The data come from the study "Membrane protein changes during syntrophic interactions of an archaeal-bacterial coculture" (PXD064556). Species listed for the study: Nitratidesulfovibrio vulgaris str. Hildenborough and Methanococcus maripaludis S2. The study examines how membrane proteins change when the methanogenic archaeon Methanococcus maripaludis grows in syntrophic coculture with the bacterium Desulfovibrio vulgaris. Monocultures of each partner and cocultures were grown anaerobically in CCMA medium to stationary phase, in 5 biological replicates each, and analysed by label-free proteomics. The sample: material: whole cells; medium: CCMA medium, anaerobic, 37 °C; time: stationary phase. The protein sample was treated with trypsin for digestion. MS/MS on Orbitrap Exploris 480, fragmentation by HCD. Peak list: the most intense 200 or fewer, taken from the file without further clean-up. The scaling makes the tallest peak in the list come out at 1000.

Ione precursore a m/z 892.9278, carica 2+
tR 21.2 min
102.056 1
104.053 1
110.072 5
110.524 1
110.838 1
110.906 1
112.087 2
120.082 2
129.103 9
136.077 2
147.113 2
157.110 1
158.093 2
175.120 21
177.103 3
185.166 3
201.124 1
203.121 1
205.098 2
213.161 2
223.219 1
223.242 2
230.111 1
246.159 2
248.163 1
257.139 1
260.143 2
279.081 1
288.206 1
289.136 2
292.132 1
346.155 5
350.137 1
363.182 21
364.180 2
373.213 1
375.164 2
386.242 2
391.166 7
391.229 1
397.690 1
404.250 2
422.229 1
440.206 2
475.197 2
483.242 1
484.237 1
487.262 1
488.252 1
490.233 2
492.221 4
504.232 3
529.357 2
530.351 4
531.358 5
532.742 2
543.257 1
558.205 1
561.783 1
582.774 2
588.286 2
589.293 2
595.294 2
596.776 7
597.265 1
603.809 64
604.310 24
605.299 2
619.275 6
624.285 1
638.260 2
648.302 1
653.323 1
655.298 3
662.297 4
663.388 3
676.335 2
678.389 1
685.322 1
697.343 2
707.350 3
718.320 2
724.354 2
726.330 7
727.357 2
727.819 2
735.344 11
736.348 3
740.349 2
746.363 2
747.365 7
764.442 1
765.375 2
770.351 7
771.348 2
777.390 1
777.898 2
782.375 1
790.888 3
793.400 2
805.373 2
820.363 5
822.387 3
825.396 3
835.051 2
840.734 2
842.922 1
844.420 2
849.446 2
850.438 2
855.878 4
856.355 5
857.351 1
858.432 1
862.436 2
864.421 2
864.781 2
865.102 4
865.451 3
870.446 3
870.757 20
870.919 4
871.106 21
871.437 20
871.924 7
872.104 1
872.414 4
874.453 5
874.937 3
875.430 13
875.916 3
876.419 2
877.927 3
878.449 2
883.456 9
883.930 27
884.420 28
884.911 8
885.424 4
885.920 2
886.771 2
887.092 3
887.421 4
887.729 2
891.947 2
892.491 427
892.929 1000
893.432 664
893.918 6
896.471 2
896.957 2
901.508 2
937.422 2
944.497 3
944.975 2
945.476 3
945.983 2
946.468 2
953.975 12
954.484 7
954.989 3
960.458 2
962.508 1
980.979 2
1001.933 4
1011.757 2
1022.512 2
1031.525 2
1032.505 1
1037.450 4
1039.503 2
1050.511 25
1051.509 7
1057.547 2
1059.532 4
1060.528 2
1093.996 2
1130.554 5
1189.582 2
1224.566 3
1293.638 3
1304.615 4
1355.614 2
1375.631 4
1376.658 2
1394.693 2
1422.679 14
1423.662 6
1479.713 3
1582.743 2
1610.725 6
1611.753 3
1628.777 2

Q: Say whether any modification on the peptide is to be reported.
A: No, there is none to report.

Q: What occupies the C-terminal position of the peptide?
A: Arginine, R.

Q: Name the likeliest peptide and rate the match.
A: GFSTADRPQVAYEGMR
Estimated confidence: almost certain

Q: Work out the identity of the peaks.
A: 102.056 = imm. E; 104.053 = imm. M; 112.087 = imm. R-17; 120.082 = imm. F; 136.077 = imm. Y; 157.110 = y1-18; 158.093 = y1-17; 175.120 = y1; 177.103 = a2; 205.098 = b2; 289.136 = y2-17; 292.132 = b3; 346.155 = y3-17; 350.137 = internal YEG; 363.182 = y3; 375.164 = b4-18; 475.197 = y4-17; 492.221 = y4; 595.294 = y10-17^2; 603.809 = y10^2; 604.310 = y10^2 iso1; 638.260 = y5-17; 655.298 = y5; 707.350 = a7; 718.320 = b7-17; 726.330 = y6; 735.344 = b7; 736.348 = b7 iso1; 740.349 = b14^2; 747.365 = y13^2; 782.375 = y14-17^2; 790.888 = y14^2; 825.396 = y7; 864.421 = y15^2; 883.930 = parent-18^2; 884.420 = parent-17^2; 892.929 = parent^2; 893.432 = parent^2 iso1; 960.458 = b9; 1031.525 = a10; 1032.505 = y9-18; 1050.511 = y9; 1051.509 = y9 iso1; 1059.532 = b10; 1060.528 = b10 iso1; 1130.554 = b11; 1189.582 = y10-17; 1293.638 = b12; 1304.615 = y11-17; 1375.631 = y12-17; 1422.679 = b13; 1479.713 = b14; 1582.743 = a15; 1610.725 = b15